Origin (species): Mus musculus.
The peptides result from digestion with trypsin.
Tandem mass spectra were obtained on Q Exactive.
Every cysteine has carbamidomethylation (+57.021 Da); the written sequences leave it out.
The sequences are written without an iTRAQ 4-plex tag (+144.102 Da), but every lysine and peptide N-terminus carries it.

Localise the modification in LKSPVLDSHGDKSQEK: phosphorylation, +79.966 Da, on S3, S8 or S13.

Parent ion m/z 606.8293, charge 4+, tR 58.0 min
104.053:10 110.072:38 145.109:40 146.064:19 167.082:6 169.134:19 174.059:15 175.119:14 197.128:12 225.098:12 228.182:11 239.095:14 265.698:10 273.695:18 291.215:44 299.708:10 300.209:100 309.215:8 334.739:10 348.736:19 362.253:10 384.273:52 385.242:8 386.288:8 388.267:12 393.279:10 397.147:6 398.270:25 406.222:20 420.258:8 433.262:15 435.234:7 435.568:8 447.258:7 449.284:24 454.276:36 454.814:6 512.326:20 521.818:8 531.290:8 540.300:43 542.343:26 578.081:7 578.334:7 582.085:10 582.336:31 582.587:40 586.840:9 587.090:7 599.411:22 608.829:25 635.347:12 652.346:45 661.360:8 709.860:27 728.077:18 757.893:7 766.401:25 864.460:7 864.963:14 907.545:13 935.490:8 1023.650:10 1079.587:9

For y(9)^2 at 652.346, y(10)^2 at 709.860 and y(11)^2 at 766.401, S3 gives a match and placement on S8 gives none. Evidence: y(5)^2 at 454.276, y(7)^2 at 540.300 and y(9)^2 at 652.346. Fits S3. Does not fit S13. It sits on S3: LKS[+79.9663]PVLDSHGDKSQEK.

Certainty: 0.99
Peak assignments: 110.072 is imm H; 145.109 is whole tag; 169.134 is int. PV-CO; 197.128 is int. PV; 225.098 is int. SH; 265.698 is b(2)^2; 291.215 is y(1); 300.209 is b(3)-H3PO4^2; 348.736 is b(4)-H3PO4^2; 397.147 is int. DSHG; 398.270 is b(5)-H3PO4^2; 406.222 is y(8)^3; 420.258 is y(2); 435.234 is y(9)^3; 435.568 is y(9)^3+i; 447.258 is b(5)^2; 454.276 is y(5)^2; 454.814 is b(6)-H3PO4^2; 512.326 is b(7)-H3PO4^2; 531.290 is y(3)-NH3; 540.300 is y(7)^2; 582.336 is precursor-H3PO4^4; 582.587 is precursor-H3PO4^4+i; 599.411 is b(3)-H3PO4; 608.829 is y(8)^2; 635.347 is y(4); 652.346 is y(9)^2; 709.860 is y(10)^2; 757.893 is y(11)-NH3^2; 766.401 is y(11)^2; 864.460 is y(13)^2; 864.963 is y(13)^2+i; 907.545 is y(5); 1023.650 is b(7)-H3PO4; 1079.587 is y(7)